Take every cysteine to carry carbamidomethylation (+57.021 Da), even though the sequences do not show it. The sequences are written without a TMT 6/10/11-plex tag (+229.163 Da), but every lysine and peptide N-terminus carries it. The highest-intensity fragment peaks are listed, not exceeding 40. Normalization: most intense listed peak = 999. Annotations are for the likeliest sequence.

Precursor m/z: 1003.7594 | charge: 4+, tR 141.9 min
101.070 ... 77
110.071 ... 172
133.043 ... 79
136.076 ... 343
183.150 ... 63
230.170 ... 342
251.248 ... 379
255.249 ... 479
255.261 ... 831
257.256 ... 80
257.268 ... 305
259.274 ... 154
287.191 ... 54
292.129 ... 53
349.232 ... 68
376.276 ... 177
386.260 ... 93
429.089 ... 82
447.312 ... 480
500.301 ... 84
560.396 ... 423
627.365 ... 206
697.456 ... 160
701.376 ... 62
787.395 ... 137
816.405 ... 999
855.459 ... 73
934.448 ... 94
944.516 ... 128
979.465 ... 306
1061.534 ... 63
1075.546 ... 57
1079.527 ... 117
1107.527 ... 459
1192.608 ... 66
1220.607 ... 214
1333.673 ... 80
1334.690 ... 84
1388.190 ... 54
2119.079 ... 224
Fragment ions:
376.28 y1 +K
447.31 y2 +A
560.40 y3 +L
697.46 y4 +H
349.23 y4++
944.52 y6 +SC
1075.55 y7 +M
287.19 b1 +G
386.26 b2 +V
500.30 b3 +N
701.38 b5 +SN
816.41 b6 +D
979.47 b7 +Y
1107.53 b8 +Q
1220.61 b9 +L
1388.19 y20-NH3++
1079.53 a8
1192.61 a9
292.13 internal YQ
627.37 internal PGKD
855.46 internal PGKDPM
101.07 immonium Q
110.07 immonium H
133.04 immonium C(cam)
136.08 immonium Y
230.17 whole tag
Candidate: GVNSNDYQLICPGKDPMPLSEYMSCHLAK (prob. 0.99)
Chemical formula: C166[13C]12H282N41[15N]3O52S4
Share of listed intensity explained: 64%
Bond coverage: 14 of 28
From protein: Serotransferrin (A0A3Q2DRA0)
Position in protein: 560-588
Observed mass: 4011.008 Da

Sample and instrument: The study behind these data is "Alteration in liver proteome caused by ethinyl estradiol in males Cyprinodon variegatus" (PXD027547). The sample material stems from Cyprinodon variegatus. Conditions of this sample: run type: fraction series; material: liver; sex: male; TMT mix: 5 ethinyl estradiol 100 ng/L pools and 5 solvent control (DMSO) pools; time: 7 days exposure. The protease used was trypsin. Data were collected on LTQ Orbitrap Elite.